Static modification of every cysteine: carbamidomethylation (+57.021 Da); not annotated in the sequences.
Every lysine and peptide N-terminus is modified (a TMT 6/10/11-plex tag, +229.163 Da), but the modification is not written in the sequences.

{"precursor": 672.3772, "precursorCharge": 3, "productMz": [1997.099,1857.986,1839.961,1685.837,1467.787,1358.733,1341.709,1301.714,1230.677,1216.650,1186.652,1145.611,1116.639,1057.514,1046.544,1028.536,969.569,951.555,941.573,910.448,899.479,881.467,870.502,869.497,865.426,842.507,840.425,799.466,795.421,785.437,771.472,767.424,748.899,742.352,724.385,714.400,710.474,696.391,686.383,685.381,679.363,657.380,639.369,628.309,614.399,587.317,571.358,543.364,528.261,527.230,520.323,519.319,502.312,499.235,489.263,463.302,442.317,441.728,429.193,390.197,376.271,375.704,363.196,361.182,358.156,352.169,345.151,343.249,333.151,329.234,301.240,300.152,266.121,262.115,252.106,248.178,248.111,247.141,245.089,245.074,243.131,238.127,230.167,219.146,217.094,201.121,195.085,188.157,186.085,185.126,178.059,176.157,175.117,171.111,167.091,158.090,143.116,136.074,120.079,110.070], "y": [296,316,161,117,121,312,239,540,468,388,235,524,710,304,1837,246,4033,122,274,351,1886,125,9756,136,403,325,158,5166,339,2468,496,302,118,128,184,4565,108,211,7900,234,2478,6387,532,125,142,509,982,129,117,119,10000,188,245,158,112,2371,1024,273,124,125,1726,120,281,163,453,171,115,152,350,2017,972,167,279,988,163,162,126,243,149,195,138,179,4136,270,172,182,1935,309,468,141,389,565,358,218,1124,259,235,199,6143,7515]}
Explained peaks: 110.070 H immonium, 120.079 F immonium, 143.116 internal AV-28, 158.090 internal NA-28, 167.091 internal GH-28, 171.111 internal AV, 185.126 internal IA, 186.085 internal NA, 195.085 internal GH, 219.146 internal VF-28, 230.167 tag ion, 243.131 internal LE, 245.074 internal ED, 247.141 internal VF, 252.106 internal GHG, 262.115 internal FN, 266.121 internal AGH, 300.152 internal DIA, 301.240 a1, 329.234 b1, 333.151 internal FNA, 358.156 internal LED, 361.182 internal VFN, 376.271 y1, 429.193 internal EDIA, 441.728 y7-17^2+, 442.317 b2, 463.302 y2, 502.312 y3-18, 520.323 y3, 543.364 a3, 571.358 b3, 639.369 y4-18, 657.380 y4, 686.383 b4, 696.391 y5-18, 714.400 y5, 767.424 y6-18, 771.472 a5, 785.437 y6, 799.466 b5, 842.507 a6, 870.502 b6, 881.467 y7-18, 899.479 y7, 941.573 a7, 951.555 b7-18, 969.569 b7, 1028.536 y8-18, 1046.544 y8, 1116.639 b8, 1145.611 y9, 1216.650 y10, 1230.677 b9, 1301.714 b10, 1341.709 b11-17, 1358.733 b11
Proposed peptide: VLEDIAVFNAGHGSK 0.99
PTMs: only the fixed ones
Formula: C85[13C]8H149N21[15N]2O26
Bond coverage: 14 of 14
Protein's organism: Nematostella vectensis
Neutral mass: 2014.110 Da

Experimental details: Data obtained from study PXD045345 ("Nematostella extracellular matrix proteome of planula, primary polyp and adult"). The sample derives from Nematostella vectensis. Recorded for this sample: material: decellularized mesoglea (extracellular matrix). Enzymatic digestion was performed using trypsin. The spectra were recorded on Q Exactive.